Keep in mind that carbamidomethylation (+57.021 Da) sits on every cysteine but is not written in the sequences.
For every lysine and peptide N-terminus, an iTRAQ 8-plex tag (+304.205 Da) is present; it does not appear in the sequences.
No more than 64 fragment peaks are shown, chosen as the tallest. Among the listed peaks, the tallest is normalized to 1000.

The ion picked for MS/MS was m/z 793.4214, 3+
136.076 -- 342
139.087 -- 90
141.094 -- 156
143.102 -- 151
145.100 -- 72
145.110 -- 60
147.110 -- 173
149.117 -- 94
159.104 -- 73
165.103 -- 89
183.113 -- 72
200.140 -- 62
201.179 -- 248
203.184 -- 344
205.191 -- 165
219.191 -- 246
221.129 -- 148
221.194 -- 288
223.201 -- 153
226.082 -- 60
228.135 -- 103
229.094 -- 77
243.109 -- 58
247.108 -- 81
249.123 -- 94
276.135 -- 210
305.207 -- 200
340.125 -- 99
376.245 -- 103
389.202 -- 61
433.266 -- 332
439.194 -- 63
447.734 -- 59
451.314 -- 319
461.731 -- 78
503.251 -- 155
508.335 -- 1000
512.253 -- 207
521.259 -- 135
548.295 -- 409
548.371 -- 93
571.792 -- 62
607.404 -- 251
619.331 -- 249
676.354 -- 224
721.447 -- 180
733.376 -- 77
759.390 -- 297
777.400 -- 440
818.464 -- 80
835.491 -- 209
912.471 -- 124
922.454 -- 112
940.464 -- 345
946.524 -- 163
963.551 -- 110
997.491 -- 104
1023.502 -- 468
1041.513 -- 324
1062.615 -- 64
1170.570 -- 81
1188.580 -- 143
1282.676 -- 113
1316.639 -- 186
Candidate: QDAGTYTFQVQNNVGK, probability 99%
PTMs: only the fixed ones
Chemical formula: C90[13C]14H164N28[15N]2O33
Theoretical neutral mass: 2377.2487 Da
Share of listed intensity explained: 62%
Stretches of unproven order: none
Peak assignments: 451.314 y1, 508.335 y2, 607.404 y3, 721.447 y4, 835.491 y5, 963.551 y6, 1062.615 y7, 433.266 b1, 548.295 b2, 619.331 b3, 676.354 b4, 777.400 b5, 940.464 b6, 1041.513 b7, 1188.580 b8, 1316.639 b9, 818.464 y5-NH3, 946.524 y6-NH3, 759.390 b5-H2O, 922.454 b6-H2O, 1023.502 b7-H2O, 1170.570 b8-H2O, 912.471 a6, 200.140 internal QV-CO, 221.129 internal TF-CO, 228.135 internal QV, 243.109 internal QN, 249.123 internal TF, 276.135 internal FQ, 136.076 imm. Y

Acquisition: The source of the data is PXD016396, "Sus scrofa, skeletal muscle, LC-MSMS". Species: Sus scrofa domesticus. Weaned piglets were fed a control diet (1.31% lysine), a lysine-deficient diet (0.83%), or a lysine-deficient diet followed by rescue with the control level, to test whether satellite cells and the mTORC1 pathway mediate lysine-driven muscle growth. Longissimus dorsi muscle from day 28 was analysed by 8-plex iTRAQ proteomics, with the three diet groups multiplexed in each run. Sample details: run type: fraction series; strain: Duroc x Landrace x Large White crossbred; material: longissimus dorsi skeletal muscle; multiplexed diets: control (1.31% lysine), lysine deficiency (0.83% lysine), lysine rescue, pooled reference; fraction: 14. Digestion was done with trypsin. The instrument in this experiment was Orbitrap Fusion; ions were fragmented by HCD.